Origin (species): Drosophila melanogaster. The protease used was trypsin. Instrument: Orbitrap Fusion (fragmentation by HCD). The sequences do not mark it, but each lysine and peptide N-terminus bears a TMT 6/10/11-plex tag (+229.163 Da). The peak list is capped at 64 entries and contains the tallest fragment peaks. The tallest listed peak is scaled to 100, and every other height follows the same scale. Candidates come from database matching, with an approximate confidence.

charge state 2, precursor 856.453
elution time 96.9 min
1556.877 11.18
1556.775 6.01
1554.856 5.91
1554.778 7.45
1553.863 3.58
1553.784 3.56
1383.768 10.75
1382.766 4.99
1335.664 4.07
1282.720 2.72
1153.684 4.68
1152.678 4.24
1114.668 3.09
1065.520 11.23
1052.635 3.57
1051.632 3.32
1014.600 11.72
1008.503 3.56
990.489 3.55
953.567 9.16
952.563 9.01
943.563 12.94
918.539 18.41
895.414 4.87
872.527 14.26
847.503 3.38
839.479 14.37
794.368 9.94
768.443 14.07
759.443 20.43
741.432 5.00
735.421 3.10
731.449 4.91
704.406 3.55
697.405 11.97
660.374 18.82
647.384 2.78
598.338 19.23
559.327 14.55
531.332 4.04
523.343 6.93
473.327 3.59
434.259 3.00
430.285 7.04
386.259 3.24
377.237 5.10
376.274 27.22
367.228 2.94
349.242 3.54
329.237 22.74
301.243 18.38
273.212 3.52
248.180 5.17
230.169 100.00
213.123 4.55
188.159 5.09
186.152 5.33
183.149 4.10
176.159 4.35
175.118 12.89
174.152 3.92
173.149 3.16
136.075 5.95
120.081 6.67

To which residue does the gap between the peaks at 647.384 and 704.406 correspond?
Gap: 57.022 | Match: glycine (G) | Residue mass: 57.021

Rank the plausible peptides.
FGMNDTLGPIYVR, 0.99

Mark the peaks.
  175.118 y1
  647.384 y5
  704.406 y6
  918.539 y8
  1335.664 y12
  377.237 b1
  434.259 b2
  794.368 b5
  895.414 b6
  1008.503 b7
  1065.520 b8
  990.489 b7-H2O
  349.242 a1
  120.081 imm(F)
  136.075 imm(Y)
  230.169 cleaved tag